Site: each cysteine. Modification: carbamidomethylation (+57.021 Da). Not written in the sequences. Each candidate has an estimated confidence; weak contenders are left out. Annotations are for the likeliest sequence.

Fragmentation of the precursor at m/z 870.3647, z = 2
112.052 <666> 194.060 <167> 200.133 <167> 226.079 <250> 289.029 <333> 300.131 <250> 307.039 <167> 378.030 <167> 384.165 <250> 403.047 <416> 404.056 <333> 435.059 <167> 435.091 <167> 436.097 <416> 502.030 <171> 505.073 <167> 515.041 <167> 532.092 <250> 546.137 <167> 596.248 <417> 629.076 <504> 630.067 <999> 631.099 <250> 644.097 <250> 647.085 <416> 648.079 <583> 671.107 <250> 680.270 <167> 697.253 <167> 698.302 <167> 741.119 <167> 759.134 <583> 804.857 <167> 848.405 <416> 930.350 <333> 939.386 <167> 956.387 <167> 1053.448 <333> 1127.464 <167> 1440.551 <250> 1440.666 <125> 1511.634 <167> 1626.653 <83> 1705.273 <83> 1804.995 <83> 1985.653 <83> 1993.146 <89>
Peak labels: y3 (384.165); y5 (596.248); y9 (1053.448); y14 (1511.634); b3 (300.131); b9 (930.350); y6-NH3 (680.270); b11-NH3 (1127.464)
Best hit: NNAGDTNNEITPDHNN (prob. 90%)
Formula: C67H102N24O31; Monoisotopic mass: 1738.7143 Da; Intensity explained: 17%; Neutral mass: 1738.715 Da; Stretches of unproven order: G4-N7, N8-E9, I10-T11, P12-D13, H14-N16

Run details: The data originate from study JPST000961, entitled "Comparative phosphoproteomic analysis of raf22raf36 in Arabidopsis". Organism(s): Arabidopsis thaliana. Cleaved with trypsin. MS instrument: TripleTOF 5600.